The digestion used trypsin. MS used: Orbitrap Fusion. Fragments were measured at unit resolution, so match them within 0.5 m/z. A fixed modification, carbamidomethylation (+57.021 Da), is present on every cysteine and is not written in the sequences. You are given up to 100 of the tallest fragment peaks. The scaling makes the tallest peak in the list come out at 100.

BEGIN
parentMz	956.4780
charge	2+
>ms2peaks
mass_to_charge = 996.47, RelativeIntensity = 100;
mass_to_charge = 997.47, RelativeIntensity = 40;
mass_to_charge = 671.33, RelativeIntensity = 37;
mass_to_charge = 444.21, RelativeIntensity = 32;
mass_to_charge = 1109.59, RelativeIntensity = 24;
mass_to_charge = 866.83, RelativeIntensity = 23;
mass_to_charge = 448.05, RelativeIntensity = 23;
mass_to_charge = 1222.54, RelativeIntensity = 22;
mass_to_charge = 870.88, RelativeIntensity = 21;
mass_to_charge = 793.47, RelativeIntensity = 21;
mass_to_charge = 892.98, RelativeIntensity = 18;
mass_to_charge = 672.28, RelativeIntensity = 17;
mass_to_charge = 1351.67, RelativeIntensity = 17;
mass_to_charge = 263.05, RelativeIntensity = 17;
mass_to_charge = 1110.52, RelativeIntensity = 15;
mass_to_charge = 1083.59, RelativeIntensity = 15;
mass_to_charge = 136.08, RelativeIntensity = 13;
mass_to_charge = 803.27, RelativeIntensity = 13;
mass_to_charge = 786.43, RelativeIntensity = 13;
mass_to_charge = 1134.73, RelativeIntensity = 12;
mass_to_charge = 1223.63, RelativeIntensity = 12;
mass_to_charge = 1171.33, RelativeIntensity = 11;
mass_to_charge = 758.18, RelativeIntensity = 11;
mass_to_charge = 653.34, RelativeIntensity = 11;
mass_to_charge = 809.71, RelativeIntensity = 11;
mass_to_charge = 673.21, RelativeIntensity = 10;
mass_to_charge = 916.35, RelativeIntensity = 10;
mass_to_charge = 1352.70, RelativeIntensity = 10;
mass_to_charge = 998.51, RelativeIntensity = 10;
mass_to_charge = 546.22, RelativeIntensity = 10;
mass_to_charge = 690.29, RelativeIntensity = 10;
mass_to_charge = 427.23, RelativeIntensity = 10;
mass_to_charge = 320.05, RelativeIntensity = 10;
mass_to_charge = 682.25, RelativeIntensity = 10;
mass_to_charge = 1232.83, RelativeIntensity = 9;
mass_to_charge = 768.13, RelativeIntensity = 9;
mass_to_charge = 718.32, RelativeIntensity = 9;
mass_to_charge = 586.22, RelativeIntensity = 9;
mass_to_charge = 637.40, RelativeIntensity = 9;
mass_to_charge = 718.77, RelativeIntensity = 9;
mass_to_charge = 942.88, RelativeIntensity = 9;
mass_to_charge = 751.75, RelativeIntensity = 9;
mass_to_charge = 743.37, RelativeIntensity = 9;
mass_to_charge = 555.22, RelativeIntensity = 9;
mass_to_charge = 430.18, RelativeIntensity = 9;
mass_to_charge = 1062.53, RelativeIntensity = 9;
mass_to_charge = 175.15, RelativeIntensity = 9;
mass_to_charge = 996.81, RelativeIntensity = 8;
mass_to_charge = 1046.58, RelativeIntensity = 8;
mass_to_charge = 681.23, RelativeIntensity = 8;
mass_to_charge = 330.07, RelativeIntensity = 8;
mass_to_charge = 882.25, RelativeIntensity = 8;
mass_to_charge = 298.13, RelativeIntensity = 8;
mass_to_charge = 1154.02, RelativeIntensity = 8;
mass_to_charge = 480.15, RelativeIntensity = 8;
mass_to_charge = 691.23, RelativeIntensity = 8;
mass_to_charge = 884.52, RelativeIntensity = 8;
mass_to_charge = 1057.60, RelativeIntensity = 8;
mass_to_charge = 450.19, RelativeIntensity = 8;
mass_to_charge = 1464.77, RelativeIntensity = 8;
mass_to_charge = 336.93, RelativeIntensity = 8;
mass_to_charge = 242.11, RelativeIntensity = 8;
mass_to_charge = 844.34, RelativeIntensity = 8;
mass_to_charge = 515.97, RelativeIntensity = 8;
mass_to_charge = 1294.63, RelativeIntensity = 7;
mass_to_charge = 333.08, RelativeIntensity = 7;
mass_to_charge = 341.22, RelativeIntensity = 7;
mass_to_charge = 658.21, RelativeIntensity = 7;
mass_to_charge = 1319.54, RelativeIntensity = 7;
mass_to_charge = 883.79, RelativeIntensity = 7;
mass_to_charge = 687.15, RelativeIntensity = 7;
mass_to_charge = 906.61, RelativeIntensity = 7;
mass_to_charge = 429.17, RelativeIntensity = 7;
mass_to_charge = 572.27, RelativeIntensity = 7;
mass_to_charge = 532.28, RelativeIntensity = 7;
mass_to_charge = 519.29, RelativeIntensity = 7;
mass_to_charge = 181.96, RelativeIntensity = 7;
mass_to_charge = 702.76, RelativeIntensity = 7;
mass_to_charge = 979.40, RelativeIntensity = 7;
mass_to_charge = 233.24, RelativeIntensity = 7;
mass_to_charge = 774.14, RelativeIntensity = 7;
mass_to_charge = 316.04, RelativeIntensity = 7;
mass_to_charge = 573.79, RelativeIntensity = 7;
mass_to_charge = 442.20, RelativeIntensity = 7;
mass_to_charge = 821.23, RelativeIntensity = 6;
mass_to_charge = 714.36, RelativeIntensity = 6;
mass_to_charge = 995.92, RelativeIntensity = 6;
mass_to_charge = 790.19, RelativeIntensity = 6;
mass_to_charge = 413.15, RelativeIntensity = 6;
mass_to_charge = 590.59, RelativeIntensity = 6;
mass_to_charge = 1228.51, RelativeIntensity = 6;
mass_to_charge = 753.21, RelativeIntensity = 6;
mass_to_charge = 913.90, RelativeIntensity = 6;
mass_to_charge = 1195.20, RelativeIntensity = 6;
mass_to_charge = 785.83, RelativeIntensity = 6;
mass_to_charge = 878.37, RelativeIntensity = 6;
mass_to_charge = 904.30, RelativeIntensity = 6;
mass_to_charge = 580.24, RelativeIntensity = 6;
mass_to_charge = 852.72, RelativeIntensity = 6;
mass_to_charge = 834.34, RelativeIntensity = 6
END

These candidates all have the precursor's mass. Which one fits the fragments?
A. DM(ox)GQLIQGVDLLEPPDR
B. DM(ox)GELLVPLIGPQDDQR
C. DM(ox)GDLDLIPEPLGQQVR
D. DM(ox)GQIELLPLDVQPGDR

D, DM(ox)GQIELLPLDVQPGDR.

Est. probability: 99%
Peak annotations: y1 175.15, b2 263.05, b3 320.05, y3-NH3 330.07, y4-NH3 427.23, b4-H2O 430.18, y4 444.21, b4 448.05, y8²⁺ 450.19, y5-NH3 or y10²⁺ 555.22, y5 572.27, y6-H2O 653.34, y6 671.33, b6 690.29, y7 786.43, b7 803.27, b8 916.35, y9-NH3 979.40, y9 996.47, y10 1109.59, y10 M+1 1110.52, y11 1222.54, y11 M+1 1223.63, y12 1351.67, y12 M+1 1352.70, y13 1464.77